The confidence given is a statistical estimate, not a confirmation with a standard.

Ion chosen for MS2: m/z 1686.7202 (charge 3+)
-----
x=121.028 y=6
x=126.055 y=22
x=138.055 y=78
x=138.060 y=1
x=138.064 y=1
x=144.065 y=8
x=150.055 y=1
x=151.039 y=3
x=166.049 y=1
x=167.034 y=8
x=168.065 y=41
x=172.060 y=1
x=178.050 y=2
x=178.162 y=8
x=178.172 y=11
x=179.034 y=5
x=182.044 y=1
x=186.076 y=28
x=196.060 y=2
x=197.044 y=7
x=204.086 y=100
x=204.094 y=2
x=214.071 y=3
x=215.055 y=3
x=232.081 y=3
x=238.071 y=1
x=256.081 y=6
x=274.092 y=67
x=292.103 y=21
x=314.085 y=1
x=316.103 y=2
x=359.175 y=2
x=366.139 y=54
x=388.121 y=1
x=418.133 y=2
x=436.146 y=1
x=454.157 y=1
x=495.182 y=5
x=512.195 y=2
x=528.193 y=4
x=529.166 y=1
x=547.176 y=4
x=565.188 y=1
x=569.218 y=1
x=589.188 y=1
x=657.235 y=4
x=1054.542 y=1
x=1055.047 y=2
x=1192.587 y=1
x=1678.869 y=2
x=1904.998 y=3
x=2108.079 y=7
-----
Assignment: no confident match
Neutral mass: 5057.139 Da

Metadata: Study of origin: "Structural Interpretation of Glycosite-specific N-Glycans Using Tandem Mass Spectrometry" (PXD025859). Conditions of this sample: organism: Mus musculus; material: brain; treatment: untreated; extract: C18 desalting, MAX then HILIC glycopeptide enrichment. The digesting enzyme was trypsin. The spectra come from Orbitrap Fusion Lumos, and fragmentation was by HCD.